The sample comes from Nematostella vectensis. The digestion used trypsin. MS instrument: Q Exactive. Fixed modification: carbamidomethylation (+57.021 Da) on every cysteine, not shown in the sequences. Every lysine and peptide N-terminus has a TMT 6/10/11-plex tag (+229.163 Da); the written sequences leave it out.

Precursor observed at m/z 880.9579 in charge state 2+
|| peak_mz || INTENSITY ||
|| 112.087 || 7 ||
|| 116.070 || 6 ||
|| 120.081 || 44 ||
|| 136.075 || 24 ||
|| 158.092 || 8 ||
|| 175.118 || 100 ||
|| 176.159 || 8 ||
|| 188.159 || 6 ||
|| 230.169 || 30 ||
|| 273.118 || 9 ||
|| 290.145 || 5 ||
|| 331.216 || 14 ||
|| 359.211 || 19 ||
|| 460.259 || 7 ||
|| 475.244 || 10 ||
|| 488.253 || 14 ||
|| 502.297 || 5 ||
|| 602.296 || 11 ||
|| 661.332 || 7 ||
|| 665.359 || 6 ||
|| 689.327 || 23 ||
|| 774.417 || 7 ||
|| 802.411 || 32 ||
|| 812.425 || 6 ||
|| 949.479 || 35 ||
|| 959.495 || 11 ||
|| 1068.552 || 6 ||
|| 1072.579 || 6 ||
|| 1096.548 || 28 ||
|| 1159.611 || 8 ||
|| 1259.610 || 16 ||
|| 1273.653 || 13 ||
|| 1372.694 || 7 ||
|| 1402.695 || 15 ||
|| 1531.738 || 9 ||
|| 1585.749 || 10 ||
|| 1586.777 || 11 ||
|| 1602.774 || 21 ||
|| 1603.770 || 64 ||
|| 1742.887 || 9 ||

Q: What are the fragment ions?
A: 175.118 y1 +R; 290.145 y2 +D; 502.297 y4 +LV; 665.359 y5 +Y; 812.425 y6 +F; 959.495 y7 +F; 1072.579 y8 +I; 1159.611 y9 +S; 1273.653 y10 +N; 1402.695 y11 +E; 359.211 b1 +E; 488.253 b2 +E; 602.296 b3 +N; 689.327 b4 +S; 802.411 b5 +I; 949.479 b6 +F; 1096.548 b7 +F; 1259.610 b8 +Y; 1372.694 b9 +L; 1586.777 b11 +VD; 158.092 y1-NH3; 273.118 y2-NH3; 331.216 a1; 460.259 a2; 661.332 a4; 774.417 a5; 1068.552 a7; 112.087 immonium R-NH3; 120.081 immonium F; 136.075 immonium Y; 230.169 cleaved tag

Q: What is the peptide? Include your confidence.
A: EENSIFFYLVDR
Confidence: 99%

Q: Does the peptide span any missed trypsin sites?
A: There are none.

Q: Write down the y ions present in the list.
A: y1, y2, y4, y5, y6, y7, y8, y9, y10 and y11.

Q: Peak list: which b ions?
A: b1, b2, b3, b4, b5, b6, b7, b8, b9 and b11.

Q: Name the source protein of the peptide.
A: ER membrane protein complex subunit 1 (NEMVEDRAFT_v1g234273, A7RNR6), residues 664 to 675 (not unique: other genes encoding it, 1).